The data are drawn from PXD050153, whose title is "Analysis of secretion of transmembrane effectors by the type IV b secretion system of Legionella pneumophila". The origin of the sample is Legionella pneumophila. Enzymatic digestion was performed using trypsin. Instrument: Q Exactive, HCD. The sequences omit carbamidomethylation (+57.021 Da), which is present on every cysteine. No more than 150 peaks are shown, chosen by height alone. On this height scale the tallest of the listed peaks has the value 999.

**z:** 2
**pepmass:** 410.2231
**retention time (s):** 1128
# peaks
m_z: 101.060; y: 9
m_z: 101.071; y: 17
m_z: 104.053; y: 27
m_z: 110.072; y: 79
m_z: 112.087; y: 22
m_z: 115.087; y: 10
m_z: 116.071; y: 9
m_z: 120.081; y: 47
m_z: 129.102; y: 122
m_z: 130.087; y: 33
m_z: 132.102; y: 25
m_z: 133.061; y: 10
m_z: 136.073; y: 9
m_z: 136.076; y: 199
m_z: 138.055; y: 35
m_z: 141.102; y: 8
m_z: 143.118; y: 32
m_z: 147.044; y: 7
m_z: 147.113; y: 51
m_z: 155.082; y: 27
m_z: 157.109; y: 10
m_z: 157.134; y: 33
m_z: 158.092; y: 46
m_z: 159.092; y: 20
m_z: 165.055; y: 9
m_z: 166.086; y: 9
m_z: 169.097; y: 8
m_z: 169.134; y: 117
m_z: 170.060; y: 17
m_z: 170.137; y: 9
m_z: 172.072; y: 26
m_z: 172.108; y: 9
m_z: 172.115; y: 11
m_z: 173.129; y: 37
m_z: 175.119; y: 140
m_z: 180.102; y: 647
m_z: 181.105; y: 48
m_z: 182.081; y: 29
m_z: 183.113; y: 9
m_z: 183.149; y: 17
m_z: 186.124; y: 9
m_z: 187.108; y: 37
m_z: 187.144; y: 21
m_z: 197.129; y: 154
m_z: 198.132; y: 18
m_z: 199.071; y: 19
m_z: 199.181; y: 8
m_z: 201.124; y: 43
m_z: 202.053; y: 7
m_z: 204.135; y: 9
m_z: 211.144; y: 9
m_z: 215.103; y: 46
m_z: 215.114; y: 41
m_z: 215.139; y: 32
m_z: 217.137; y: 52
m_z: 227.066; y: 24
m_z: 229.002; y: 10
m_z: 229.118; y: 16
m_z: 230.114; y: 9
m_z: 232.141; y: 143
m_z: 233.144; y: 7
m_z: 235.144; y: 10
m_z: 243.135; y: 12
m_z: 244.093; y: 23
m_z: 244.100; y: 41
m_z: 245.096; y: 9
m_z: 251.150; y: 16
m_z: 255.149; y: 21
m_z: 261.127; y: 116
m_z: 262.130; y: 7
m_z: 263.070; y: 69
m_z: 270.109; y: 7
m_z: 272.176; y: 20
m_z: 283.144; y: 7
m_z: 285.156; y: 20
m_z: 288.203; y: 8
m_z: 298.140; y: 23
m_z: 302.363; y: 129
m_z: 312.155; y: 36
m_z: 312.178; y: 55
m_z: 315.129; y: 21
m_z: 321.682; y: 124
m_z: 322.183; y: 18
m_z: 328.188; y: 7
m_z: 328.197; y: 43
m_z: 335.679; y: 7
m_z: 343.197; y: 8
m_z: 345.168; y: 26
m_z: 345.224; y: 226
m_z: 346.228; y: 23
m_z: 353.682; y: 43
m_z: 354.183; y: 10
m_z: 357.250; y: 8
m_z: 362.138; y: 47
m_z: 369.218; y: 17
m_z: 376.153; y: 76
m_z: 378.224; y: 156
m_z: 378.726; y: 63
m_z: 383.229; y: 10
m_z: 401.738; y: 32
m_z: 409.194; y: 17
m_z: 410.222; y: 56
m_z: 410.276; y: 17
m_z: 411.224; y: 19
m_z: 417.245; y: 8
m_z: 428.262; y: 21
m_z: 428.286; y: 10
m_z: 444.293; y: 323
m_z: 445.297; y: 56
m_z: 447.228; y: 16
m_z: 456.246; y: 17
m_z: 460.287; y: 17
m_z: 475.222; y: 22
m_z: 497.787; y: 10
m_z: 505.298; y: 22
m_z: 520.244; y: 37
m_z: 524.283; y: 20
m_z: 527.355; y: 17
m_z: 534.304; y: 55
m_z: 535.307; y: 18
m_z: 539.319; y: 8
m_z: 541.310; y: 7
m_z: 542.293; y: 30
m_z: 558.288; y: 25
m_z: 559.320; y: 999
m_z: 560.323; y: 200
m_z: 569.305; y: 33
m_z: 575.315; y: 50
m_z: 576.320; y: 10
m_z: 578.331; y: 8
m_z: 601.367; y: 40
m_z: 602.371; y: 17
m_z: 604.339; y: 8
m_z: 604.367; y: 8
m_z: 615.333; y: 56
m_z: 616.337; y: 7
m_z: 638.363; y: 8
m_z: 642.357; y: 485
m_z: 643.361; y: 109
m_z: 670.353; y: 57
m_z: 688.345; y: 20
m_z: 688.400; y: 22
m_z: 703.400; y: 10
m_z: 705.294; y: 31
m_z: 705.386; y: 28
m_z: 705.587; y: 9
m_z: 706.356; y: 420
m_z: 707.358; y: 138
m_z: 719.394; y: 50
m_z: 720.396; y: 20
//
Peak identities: 175.119 (y1 +R); 232.141 (y2 +G); 345.224 (y3 +L); 444.293 (y4 +V); 559.320 (y5 +D); 706.356 (y6 +M[Oxidation]); 353.682 (y6^2); 261.127 (b2 +IM[Oxidation]); 376.153 (b3 +D); 475.222 (b4 +V); 157.109 (y1-H2O); 158.092 (y1-NH3); 215.114 (y2-NH3); 328.197 (y3-NH3); 541.310 (y5-H2O); 542.293 (y5-NH3); 642.357 (y6-CH4SO); 688.345 (y6-H2O); 321.682 (y6-CH4SO^2); 345.168 (y6-NH3^2); 197.129 (b2-CH4SO); 312.155 (b3-CH4SO); 411.224 (b4-CH4SO); 447.228 (a4); 378.224 (precursor-CH4SO^2); 410.222 (precursor^2); 187.108 (int DV-CO); 215.103 (int DV); 263.070 (int M[Oxidation]D); 328.188 (int DVL); 362.138 (int M[Oxidation]DV); 104.053 (imm. M); 112.087 (imm. R-NH3); 198.132 (b2-CH4SO 13C); 233.144 (y2 13C); 262.130 (b2 13C); 322.183 (y6-CH4SO^2 13C); 346.228 (y3 13C); 354.183 (y6^2 13C); 378.726 (precursor-CH4SO^2 13C); 445.297 (y4 13C); 560.323 (y5 13C); 643.361 (y6-CH4SO 13C); 707.358 (y6 13C)
Rank 1: IM[Oxidation]DVLGR
Conf.: 99%
Other candidates: none
Modifications: oxidation on M2 | Elemental formula: C34H62N10O11S | Calculated monoisotopic mass: 818.4320 Da | Precursor mass error: -0.5 ppm | Bond coverage: 6 of 6 | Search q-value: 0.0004 | Protein: ATP synthase subunit beta (atpD, Q5ZRA1) | Position in protein: 86-92 | Measured neutral mass: 818.432 Da | Order taken from the database: none